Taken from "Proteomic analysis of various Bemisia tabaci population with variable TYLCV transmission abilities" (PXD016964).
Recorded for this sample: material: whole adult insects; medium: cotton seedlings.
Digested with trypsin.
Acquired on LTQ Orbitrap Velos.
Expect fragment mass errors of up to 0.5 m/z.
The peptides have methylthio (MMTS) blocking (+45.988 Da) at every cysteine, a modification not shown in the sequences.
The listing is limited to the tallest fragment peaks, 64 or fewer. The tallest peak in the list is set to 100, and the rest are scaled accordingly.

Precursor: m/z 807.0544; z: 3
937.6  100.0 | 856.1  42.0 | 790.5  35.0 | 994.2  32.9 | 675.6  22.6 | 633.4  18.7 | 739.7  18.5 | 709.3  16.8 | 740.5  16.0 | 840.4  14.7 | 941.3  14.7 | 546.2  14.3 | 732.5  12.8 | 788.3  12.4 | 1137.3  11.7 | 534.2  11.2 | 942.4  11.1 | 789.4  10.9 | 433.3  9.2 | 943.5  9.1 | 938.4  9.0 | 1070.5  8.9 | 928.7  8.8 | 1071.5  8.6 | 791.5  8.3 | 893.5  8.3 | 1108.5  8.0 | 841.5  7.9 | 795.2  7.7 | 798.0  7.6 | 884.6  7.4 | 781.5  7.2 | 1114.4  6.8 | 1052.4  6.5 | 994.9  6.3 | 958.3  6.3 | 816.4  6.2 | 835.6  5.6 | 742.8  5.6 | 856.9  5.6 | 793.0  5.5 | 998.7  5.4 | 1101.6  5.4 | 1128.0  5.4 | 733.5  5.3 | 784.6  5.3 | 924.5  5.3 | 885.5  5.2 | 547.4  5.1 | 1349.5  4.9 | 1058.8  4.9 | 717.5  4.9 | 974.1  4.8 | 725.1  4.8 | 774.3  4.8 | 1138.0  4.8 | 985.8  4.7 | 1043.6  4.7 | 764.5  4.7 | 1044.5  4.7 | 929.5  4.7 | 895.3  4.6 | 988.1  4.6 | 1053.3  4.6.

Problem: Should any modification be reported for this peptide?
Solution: No reportable modification.

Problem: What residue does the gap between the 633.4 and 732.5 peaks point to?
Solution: With a residue mass of 99.1, valine (V) matches the gap of 99.1.

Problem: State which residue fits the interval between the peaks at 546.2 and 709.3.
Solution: A residue mass of 163.1, that of tyrosine (Y), matches the observed gap of 163.1.

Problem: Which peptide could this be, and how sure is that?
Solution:
#1 GFEVIYMTEPIDEYVVQQMK 0.99

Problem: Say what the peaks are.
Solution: 937.6 = y15++; 856.1 = y14++; 790.5 = y13++; 994.2 = y16++; 675.6 = y11++; 633.4 = y5; 739.7 = y12++; 709.3 = b6; 840.4 = b7; 941.3 = b8; 546.2 = b5; 732.5 = y6; 1137.3 = b19++; 534.2 = y4; 942.4 = b8 iso1; 433.3 = b4; 1070.5 = b9; 928.7 = y15-H2O++; 841.5 = b7 iso1; 1128.0 = b19-H2O++; 733.5 = y6 iso1; 547.4 = b5 iso1; 1043.6 = y17++

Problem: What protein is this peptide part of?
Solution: Heat shock protein 83 (BEMITA_LOCUS9648, A0A9P0G2I8), residues 574 to 593 (not unique: other genes encoding it, 4).

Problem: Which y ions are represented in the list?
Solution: y4, y5, y6, y11, y12, y13, y14, y15, y16 and y17.

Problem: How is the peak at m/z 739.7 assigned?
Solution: m/z 739.7 is assigned as y12++, that is, the last 12 residues (EPIDEYVVQQMK), charge 2+.

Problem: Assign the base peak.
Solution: The ion y15++ gives the peak at m/z 937.6; it corresponds to the last 15 residues (YMTEPIDEYVVQQMK), charge 2+.